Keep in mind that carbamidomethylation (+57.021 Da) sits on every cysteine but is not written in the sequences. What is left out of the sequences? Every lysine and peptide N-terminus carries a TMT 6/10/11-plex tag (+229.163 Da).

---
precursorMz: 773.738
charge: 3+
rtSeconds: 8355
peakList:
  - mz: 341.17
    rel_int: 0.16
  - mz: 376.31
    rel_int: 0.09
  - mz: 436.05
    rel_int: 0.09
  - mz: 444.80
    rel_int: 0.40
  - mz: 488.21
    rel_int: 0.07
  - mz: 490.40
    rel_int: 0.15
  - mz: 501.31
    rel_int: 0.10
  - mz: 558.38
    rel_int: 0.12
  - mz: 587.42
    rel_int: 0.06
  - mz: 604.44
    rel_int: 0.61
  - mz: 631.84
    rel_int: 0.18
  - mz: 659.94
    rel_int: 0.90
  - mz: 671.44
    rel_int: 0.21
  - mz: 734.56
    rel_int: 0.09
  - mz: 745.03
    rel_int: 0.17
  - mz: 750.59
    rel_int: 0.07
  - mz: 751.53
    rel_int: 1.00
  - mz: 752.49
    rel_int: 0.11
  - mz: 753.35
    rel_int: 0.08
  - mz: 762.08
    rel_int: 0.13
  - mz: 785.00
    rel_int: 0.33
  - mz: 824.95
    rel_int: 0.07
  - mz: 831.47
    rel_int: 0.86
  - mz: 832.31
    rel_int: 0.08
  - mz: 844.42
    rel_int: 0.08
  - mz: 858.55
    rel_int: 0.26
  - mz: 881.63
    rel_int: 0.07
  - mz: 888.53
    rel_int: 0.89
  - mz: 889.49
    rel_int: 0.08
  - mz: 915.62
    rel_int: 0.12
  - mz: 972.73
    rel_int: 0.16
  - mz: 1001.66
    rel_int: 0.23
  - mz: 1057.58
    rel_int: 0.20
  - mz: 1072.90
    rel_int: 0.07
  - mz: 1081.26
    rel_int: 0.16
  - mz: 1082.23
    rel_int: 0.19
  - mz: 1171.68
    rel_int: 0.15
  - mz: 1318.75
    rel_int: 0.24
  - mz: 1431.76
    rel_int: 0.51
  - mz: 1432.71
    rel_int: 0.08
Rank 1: AQELCPENFIHFNNK
Confidence in the match: 99%
Runners-up: -
Mods: only the fixed ones; Calculated mass: 2318.1883 Da; Matched intensity: 89%; Backbone bonds with an ion: 11 of 14; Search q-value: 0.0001; Taxon: Homo sapiens
Peaks accounted for: {"y4": 751.53, "b9^2": 659.94, "y5": 888.53, "b5": 831.47, "y3": 604.44, "b10": 1431.76, "y5^2": 444.80, "b11^2": 785.00, "b12^2": 858.55, "b9": 1318.75, "y6": 1001.66, "b4": 671.44, "b7": 1057.58, "y8^2": 631.84, "y10^2": 745.03, "b14^2": 972.73, "y2": 490.40, "b8": 1171.68, "b13^2": 915.62, "b3": 558.38, "y4 13C": 752.49, "y6^2": 501.31, "y1": 376.31, "y4-NH3": 734.56, "b5 13C": 832.31, "b10 13C": 1432.71, "y5 13C": 889.49, "y12^2": 881.63, "y11^2": 824.95, "y3-NH3": 587.42}

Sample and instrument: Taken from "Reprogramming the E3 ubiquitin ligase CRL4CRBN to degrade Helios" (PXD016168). Sampled organism(s): Homo sapiens. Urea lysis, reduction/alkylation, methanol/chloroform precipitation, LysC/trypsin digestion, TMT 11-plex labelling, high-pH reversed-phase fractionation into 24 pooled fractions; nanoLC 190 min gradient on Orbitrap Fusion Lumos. Sample conditions: run type: fraction series; strain: Jurkat; material: cells; health: T-cell acute lymphoblastic leukemia cell line; time: 4 hours; tmt channels: vehicle (DMSO) x3, ALV1 1 µM, ALV2 1 µM; fraction: 17. Digest: trypsin. Mass spectrometer: Orbitrap Fusion Lumos. Fragmentation method: CID. MS2 resolution: low (0.5 m/z tolerance).